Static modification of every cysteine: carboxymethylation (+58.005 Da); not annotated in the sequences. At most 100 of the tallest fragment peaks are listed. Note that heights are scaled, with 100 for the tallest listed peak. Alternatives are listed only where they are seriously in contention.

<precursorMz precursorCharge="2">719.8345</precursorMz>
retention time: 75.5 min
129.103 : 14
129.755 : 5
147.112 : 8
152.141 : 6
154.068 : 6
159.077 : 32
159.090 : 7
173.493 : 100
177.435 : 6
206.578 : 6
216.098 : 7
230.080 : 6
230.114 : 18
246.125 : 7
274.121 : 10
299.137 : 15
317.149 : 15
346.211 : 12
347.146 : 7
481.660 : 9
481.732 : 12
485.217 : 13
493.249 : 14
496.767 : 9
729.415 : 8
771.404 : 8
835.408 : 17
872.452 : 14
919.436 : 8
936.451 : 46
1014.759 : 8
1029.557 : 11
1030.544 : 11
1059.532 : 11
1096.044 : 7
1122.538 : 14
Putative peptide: TGASWTDNIM[Oxidation]AQK (99%)
Modified residues: oxidation on M10
Elemental formula: C60H95N17O22S
Monoisotopic mass: 1437.6558 Da
Bond coverage: 8 of 12
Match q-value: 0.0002
Marked peaks: 129.10 [y1-H2O], 147.11 [y1], 159.08 [b2], 159.09 [immonium W], 216.10 [GAS internal], 230.08 [DN internal], 230.11 [b3], 246.13 [SW-CO internal], 274.12 [SW internal], 299.14 [b4-H2O], 317.15 [b4], 346.21 [y3], 485.22 [b5-H2O], 493.25 [y4], 771.40 [y7-CH4SO], 835.41 [y7], 872.45 [y8-CH4SO], 919.44 [y8-NH3], 936.45 [y8], 1122.54 [y9]

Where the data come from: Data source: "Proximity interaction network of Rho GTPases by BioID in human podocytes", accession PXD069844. This one is from Homo sapiens. Sample details: material: immortalized podocytes, streptavidin pulldown; treatment: BioID bait Rac1; genotype: wild type. enzyme=trypsin. Recorded on Orbitrap Fusion.